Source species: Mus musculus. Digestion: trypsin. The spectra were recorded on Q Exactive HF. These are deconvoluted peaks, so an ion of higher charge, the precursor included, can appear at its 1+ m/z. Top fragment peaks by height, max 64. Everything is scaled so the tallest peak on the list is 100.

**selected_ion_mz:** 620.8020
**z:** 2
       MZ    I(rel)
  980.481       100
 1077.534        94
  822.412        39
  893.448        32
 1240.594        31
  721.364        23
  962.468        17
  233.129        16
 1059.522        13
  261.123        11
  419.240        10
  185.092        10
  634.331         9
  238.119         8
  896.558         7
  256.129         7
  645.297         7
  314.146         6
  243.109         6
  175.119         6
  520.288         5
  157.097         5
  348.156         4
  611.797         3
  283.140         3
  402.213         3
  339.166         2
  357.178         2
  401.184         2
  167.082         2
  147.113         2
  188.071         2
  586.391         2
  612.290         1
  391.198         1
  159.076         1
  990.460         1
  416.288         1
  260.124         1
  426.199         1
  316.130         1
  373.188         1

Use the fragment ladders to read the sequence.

Neutral mass 1239.589 Da (precursor m/z 620.8020, 2+).

y ladder, read from the C-terminal end, beginning with water plus a proton (19.018):
y1 175.119: +156.101 = R
y3 419.240: +244.121 = possibly F + P, or L/I + M (order not shown)
y4 520.288: +101.048 = T
y5 634.331: +114.043 = N
y6 721.364: +87.033 = S
y7 822.412: +101.048 = T
y8 893.448: +71.036 = A
y9 980.481: +87.033 = S
y10 1077.534: +97.053 = P
Between the last y ion and the whole peptide (MH+): 163.06 = Y

The b-ion series, read from the N-terminus, with a start of 1.007 (one proton):
b2 261.123: +260.116 = possibly L/I + M(+15.99), or P + Y (order not shown)
b3 348.156: +87.033 = S

So far the sequence reads YPSATSNT[gap 244.121]R, with masses in place of the unread parts.

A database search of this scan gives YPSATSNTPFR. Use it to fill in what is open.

244.121 Da is PF, whose residues add up to 244.121.
Whole peptide: calculated 1239.588 Da, measured 1239.589.

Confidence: 0.99
Assignments: int PS-CO = 157.097, int SA = 159.076, int PS-H2O = 167.082, y1 = 175.119, int PS = 185.092, a2 = 233.129, int PSA-H2O = 238.119, int PSA = 256.129, int SAT = 260.124, b2 = 261.123, b3 = 348.156, int PSAT = 357.178, b4-H2O = 401.184, y3-NH3 = 402.213, y3 = 419.240, y4 = 520.288, precursor-H2O^2 = 611.797, precursor-NH3^2 = 612.290, y5 = 634.331, y6 = 721.364, y7 = 822.412, y8 = 893.448, y9-H2O = 962.468, y9 = 980.481, y10-H2O = 1059.522, y10 = 1077.534, precursor = 1240.594